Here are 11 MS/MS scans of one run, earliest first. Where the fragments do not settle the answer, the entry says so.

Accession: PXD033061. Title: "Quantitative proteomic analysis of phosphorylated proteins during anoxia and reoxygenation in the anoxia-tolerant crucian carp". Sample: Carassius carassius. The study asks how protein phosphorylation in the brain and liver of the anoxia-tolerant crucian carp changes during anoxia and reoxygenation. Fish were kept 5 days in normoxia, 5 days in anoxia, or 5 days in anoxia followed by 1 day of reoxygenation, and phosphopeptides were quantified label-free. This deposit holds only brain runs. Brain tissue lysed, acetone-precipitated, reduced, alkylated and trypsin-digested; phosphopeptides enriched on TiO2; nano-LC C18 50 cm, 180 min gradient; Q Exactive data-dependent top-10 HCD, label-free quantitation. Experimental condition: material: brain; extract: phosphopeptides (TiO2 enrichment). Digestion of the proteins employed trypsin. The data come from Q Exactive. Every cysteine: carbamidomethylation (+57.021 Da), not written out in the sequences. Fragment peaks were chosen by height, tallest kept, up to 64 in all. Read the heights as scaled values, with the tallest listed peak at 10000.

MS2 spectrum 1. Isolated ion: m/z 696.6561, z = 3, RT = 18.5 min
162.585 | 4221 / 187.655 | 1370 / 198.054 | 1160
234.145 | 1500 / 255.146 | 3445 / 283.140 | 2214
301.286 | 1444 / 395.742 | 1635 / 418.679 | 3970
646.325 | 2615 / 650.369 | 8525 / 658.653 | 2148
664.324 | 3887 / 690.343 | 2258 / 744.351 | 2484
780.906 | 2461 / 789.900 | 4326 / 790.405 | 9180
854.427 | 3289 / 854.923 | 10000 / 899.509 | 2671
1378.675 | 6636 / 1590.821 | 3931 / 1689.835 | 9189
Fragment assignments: [(234.145, "y_2"), (283.140, "b_4-H3PO4"), (646.325, "y_12 2+"), (789.900, "y_15 2+"), (854.427, "y_16 2+"), (1378.675, "y_13"), (1689.835, "y_16-H2O")]
Peptide: GGS[+79.9663]VESLSGRPHSLAHSDSK (prob. 0.90)
Molecular formula: C82H135N28O34P
Precursor mass error: +1.5 ppm
Cleavages seen: 5 of 19
Protein match: Mitogen-activated protein kinase kinase kinase 7 (LOC113121010, A0A6P6RPN8)
Protein positions: 353-372

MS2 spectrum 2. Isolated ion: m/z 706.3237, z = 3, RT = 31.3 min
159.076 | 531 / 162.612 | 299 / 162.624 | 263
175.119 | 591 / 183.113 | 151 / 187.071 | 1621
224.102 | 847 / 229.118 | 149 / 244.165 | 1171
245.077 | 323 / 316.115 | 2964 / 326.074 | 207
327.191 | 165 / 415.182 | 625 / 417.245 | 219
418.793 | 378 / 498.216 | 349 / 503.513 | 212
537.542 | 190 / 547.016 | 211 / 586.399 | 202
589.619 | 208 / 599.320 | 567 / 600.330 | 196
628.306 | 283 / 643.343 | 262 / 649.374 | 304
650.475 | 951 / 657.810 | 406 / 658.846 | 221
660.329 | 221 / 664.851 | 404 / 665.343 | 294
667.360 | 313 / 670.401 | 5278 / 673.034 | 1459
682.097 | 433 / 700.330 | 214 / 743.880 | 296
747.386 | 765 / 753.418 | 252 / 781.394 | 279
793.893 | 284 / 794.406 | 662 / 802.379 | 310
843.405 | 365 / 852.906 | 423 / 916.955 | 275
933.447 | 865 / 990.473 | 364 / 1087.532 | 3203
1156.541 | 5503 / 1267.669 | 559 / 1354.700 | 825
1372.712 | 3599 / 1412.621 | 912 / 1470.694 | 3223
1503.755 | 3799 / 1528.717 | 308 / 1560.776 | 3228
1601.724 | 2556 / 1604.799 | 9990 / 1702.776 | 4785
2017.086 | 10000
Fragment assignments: [(159.076, "a_2"), (175.119, "y_1"), (187.071, "b_2"), (229.118, "internal EV"), (245.077, "internal DE"), (316.115, "b_3"), (327.191, "y_5-NH3 2+"), (415.182, "b_4"), (417.245, "y_3"), (498.216, "b_5-H2O"), (643.343, "y_11-H3PO4 2+"), (670.401, "y_5"), (700.330, "precursor-H2O 3+"), (916.955, "y_16-H3PO4 2+"), (1372.712, "y_12-H3PO4"), (1470.694, "y_12"), (1503.755, "y_13-H3PO4"), (1601.724, "y_13"), (1604.799, "y_14-H3PO4"), (1702.776, "y_14")]
Peptide: ADEVTMSESSKTT[+79.9663]PRLER (prob. 0.75) or ADEVTMSES[+79.9663]SKTTPRLER (prob. 0.10) or ADEVTMSESS[+79.9663]KTTPRLER (prob. 0.05) or ADEVTMSESSKT[+79.9663]TPRLER (prob. 0.05)
Protein match: Paralemmin-1 (LOC113110671, A0A6P6QBK8)
Protein positions: 235-252

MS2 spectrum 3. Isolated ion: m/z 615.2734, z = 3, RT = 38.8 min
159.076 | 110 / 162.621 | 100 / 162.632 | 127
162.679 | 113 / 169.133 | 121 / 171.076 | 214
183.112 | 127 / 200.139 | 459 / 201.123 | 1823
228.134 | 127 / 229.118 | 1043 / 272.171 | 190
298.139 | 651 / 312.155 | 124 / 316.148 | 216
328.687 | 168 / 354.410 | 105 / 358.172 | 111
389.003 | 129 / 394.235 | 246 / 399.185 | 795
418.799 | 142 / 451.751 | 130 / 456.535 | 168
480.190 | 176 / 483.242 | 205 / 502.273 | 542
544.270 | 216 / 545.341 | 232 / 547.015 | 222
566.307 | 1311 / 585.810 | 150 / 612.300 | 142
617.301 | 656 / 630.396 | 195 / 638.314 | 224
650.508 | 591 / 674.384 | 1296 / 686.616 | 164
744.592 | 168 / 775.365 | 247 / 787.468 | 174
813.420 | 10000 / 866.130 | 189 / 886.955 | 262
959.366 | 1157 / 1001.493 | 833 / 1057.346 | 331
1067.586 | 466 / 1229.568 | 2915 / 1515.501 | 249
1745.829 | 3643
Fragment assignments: [(200.139, "y_3-NH3 2+"), (328.687, "y_5-H2O 2+"), (394.235, "y_6 2+"), (451.751, "y_7 2+"), (480.190, "b_9-H3PO4 2+"), (502.273, "y_8 2+"), (545.341, "y_4"), (674.384, "y_5"), (787.468, "y_6"), (959.366, "b_9-H3PO4"), (1057.346, "b_9")]
Peptide: DGTRDS[+79.9663]ETDIEELRK (prob. 0.55) or DGT[+79.9663]RDSETDIEELRK (prob. 0.30)
Protein match: Oxidation resistance protein 1 (LOC113059231, A0A6P6LFG5)
Protein positions: 445-459

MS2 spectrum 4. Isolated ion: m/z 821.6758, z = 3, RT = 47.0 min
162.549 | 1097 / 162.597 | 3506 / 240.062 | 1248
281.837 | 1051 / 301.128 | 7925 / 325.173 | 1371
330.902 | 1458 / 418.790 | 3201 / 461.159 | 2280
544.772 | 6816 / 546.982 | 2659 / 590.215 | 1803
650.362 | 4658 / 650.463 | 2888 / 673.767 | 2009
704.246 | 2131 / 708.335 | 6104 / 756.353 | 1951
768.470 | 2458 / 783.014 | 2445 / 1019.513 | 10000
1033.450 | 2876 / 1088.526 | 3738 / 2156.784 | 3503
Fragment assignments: [(301.128, "b_2"), (461.159, "b_3"), (544.772, "y_10-H3PO4 2+"), (673.767, "b_11-H3PO4 2+"), (704.246, "b_5"), (708.335, "y_6"), (1019.513, "y_9"), (1088.526, "y_10-H3PO4")]
Peptide: YHCENPTSCKS[+79.9663]PTLSTDVMR (prob. 0.85)
Molecular formula: C97H156N29O38PS3
Precursor mass error: -0.4 ppm
Cleavages seen: 5 of 19
Protein match: IQ motif and SEC7 domain-containing protein 3 (LOC113057423, A0A6P6L7W7)
Protein positions: 716-735

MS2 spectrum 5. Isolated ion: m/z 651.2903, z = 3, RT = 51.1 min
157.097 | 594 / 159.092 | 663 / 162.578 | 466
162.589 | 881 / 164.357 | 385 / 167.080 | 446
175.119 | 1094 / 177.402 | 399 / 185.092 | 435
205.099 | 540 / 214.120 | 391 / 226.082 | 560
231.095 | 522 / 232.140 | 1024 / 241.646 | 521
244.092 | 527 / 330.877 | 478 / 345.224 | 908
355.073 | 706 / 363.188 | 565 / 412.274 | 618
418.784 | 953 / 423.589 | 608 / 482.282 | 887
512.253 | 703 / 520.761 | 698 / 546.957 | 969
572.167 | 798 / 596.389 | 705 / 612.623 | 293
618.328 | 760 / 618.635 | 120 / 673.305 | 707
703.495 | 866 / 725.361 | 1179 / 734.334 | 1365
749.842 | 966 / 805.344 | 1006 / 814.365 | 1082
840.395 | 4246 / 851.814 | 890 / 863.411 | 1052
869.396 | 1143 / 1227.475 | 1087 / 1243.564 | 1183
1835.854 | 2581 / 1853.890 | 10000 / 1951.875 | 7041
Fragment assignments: [(159.092, "imm. W"), (175.119, "y_1"), (232.140, "y_2"), (241.646, "y_4 2+"), (345.224, "y_3"), (363.188, "y_6 2+"), (482.282, "y_4"), (520.761, "y_9 2+"), (618.635, "precursor-H3PO4 3+"), (725.361, "y_6"), (814.365, "b_7-H3PO4"), (840.395, "y_7"), (1243.564, "b_11-H3PO4")]
Peptide: KVEWS[+79.9663]SDTVDNEHLGR (prob. 0.55) or KVEWSS[+79.9663]DTVDNEHLGR (prob. 0.45)

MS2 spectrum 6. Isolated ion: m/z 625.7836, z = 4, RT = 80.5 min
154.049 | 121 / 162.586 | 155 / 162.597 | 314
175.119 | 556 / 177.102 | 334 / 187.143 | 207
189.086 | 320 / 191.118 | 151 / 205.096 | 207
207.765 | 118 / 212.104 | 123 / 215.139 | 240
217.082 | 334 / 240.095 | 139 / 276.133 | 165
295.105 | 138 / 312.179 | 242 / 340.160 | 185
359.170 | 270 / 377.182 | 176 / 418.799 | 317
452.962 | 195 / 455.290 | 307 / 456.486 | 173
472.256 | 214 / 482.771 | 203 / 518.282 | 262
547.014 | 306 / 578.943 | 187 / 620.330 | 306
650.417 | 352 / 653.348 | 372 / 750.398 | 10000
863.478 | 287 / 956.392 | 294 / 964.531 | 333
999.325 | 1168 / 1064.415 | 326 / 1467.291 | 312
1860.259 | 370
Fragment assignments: [(175.119, "y_1"), (177.102, "internal GF-CO"), (187.143, "internal TL-CO"), (189.086, "a_2"), (205.096, "internal GF"), (212.104, "internal PN"), (215.139, "internal TL"), (217.082, "b_2"), (276.133, "internal GFA"), (312.179, "y_2"), (340.160, "internal PNQ"), (377.182, "internal GFAT"), (482.771, "y_8 2+"), (518.282, "y_9 2+"), (620.330, "y_11 2+"), (653.348, "y_5"), (750.398, "y_6"), (863.478, "y_7"), (964.531, "y_8"), (999.325, "b_8"), (1064.415, "b_9-H3PO4")]
Peptide: SEDS[+79.9663]EDKQYVGFATLPNQVHR (prob. 0.95)
Molecular formula: C104H159N30O40P
Precursor mass error: -0.6 ppm
Cleavages seen: 10 of 20
Protein match: Septin (LOC113052760, A0A6P6KND6)
Protein positions: 14-34

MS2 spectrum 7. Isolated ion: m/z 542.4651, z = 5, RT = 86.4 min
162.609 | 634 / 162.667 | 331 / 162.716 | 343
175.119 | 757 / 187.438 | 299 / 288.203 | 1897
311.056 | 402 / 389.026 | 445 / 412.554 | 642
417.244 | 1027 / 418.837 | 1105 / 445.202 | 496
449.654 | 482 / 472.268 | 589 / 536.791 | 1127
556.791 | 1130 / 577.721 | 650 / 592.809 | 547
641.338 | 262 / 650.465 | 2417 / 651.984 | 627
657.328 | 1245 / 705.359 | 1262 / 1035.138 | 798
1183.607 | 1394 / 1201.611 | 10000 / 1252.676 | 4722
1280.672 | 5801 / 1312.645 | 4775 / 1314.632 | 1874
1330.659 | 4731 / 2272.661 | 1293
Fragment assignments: [(175.119, "y_1"), (288.203, "y_2"), (417.244, "y_3"), (472.268, "y_7 2+"), (536.791, "y_8 2+"), (556.791, "b_9 2+"), (657.328, "y_10-NH3 2+"), (705.359, "b_12-H3PO4 2+"), (1183.607, "y_9-H2O"), (1201.611, "y_9"), (1280.672, "b_11-H3PO4"), (1312.645, "y_10-H2O"), (1330.659, "y_10")]
Peptide: KLEMEDRPLS[+79.9663]VEEERELQELR (prob. 0.90)
Molecular formula: C110H187N32O43PS
Precursor mass error: +0.1 ppm
Cleavages seen: 8 of 20

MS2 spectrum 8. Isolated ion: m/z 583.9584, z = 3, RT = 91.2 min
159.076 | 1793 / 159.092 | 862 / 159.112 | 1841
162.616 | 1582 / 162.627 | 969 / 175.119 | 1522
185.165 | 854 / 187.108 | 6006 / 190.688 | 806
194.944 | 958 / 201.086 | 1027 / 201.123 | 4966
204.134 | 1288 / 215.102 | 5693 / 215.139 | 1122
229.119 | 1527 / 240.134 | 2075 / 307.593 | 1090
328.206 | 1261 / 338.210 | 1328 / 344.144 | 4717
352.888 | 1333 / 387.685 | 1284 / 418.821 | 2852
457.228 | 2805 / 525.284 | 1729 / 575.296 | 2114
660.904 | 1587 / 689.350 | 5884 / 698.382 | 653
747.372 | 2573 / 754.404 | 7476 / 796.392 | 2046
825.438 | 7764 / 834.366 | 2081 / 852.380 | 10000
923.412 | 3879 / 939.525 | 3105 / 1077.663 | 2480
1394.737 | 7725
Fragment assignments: [(159.076, "b_2"), (187.108, "y_2-NH3"), (201.123, "internal VE-CO"), (204.134, "y_2"), (215.102, "internal VD"), (229.119, "internal VE"), (240.134, "b_3-H2O"), (344.144, "internal DVE"), (457.228, "internal DVEL"), (575.296, "y_10 2+"), (689.350, "y_12 2+"), (754.404, "y_7-H3PO4"), (796.392, "y_14 2+"), (825.438, "y_8-H3PO4"), (834.366, "y_7-H2O"), (852.380, "y_7"), (923.412, "y_8"), (1394.737, "y_13-H3PO4")]
Peptide: ASVDVELLAPRS[+79.9663]PMGK (prob. 0.90)
Molecular formula: C72H125N20O26PS
Precursor mass error: +0.1 ppm
Cleavages seen: 6 of 15
Protein match: Phospholipid phosphatase-related protein type 3 (plppr3, A0A6P6QAI1)
Protein positions: 352-367

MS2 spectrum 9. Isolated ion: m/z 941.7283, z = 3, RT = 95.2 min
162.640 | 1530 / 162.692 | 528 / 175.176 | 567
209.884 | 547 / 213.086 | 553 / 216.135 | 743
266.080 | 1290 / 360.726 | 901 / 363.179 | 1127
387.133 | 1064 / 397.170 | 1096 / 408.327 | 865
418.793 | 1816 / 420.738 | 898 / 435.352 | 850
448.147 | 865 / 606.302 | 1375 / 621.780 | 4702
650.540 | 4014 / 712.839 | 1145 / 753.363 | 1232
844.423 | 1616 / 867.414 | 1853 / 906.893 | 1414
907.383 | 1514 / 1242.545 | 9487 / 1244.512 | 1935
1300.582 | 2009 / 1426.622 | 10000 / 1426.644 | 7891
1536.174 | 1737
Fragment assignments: [(213.086, "internal PD"), (216.135, "internal SK"), (363.179, "y_3"), (387.133, "internal PCE"), (397.170, "internal PSPD"), (606.302, "y_6"), (621.780, "y_11 2+"), (753.363, "y_7"), (844.423, "b_8"), (867.414, "y_8"), (906.893, "y_16 2+"), (1242.545, "y_11"), (1426.644, "y_13")]
Peptide: ASSKNDLQS[+79.9663]PCEPSPDYNFSGVMGR (prob. 0.80)

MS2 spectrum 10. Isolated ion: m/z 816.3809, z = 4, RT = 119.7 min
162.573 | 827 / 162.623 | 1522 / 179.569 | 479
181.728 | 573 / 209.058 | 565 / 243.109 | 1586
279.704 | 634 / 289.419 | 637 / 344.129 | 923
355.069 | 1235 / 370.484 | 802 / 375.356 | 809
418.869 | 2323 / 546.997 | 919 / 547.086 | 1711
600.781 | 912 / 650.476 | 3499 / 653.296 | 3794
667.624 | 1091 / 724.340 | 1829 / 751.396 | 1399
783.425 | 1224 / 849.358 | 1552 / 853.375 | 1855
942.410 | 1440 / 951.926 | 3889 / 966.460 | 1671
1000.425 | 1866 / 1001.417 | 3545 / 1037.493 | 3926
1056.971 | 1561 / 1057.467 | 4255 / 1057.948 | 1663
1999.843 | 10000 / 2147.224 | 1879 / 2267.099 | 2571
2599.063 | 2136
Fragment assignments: [(344.129, "internal PMD"), (600.781, "b_10-H3PO4 2+"), (653.296, "y_5"), (724.340, "y_6"), (751.396, "b_6"), (849.358, "b_14-NH3 2+"), (853.375, "y_7"), (966.460, "y_8"), (1000.425, "b_17 2+"), (1037.493, "y_9"), (1056.971, "b_18 2+"), (1999.843, "b_17")]
Peptide: VTQREHS[+79.9663]NEHVTESVADLLALEAPMDYK (prob. 0.65) or VT[+79.9663]QREHSNEHVTESVADLLALEAPMDYK (prob. 0.10) or VTQREHSNEHVTES[+79.9663]VADLLALEAPMDYK (prob. 0.10) or VTQREHSNEHVT[+79.9663]ESVADLLALEAPMDYK (prob. 0.05)

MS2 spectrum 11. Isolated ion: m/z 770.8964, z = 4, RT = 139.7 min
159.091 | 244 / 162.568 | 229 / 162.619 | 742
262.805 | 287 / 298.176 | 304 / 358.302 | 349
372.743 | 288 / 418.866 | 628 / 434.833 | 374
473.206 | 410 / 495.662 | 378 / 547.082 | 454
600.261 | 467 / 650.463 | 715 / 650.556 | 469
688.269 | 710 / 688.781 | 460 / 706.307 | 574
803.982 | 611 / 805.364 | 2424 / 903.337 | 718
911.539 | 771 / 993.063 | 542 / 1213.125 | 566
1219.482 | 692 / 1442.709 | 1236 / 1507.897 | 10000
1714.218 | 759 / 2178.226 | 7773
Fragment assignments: [(298.176, "internal PSL"), (688.269, "b_11 2+"), (803.982, "y_15 2+"), (805.364, "b_7-H3PO4"), (903.337, "b_7"), (1507.897, "y_14"), (2178.226, "y_20")]
Peptide: [-17.0265]-QKS[+79.9663]MEHVPPYDVVPSMRPIILVGPSLK (prob. 0.60)